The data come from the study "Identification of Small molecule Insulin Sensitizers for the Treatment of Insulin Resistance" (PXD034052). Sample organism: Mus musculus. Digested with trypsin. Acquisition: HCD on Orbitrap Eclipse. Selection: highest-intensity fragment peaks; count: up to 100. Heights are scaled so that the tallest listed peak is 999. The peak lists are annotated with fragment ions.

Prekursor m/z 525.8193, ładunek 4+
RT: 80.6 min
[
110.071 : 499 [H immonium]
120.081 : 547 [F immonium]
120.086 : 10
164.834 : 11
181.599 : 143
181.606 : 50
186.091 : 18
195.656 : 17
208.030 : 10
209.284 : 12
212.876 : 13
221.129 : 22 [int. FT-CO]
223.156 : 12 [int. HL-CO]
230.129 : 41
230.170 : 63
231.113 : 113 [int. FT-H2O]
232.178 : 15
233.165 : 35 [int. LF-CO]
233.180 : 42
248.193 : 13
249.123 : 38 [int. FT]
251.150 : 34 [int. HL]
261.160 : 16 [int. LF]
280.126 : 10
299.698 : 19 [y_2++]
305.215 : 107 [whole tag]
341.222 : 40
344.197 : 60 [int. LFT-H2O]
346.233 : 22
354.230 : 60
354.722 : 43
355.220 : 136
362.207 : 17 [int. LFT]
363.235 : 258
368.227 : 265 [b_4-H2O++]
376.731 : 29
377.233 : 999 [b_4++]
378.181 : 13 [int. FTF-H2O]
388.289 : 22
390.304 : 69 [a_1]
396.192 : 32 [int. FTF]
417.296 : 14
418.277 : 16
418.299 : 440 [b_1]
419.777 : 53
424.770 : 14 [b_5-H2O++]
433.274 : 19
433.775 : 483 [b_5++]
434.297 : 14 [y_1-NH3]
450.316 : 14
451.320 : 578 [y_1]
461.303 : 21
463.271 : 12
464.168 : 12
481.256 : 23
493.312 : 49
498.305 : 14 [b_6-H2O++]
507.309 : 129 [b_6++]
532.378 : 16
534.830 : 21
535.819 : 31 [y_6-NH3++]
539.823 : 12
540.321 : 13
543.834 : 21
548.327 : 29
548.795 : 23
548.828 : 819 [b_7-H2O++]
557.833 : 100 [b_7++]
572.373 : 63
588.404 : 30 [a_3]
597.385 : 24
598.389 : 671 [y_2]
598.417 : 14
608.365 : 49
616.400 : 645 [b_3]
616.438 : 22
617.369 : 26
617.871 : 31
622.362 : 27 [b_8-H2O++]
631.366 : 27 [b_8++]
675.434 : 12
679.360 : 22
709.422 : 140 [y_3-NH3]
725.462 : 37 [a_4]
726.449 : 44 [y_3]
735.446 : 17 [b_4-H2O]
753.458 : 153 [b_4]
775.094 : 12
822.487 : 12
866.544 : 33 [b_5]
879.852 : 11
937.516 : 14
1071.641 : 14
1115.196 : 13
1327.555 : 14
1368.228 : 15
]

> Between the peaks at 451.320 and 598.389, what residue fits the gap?
That is a gap of 147.069, so it matches phenylalanine (F) (residue mass 147.068).

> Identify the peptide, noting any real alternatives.
[+304.2071]-IPTHLFTFIQFK[+304.2071]
Confidence: high, 99%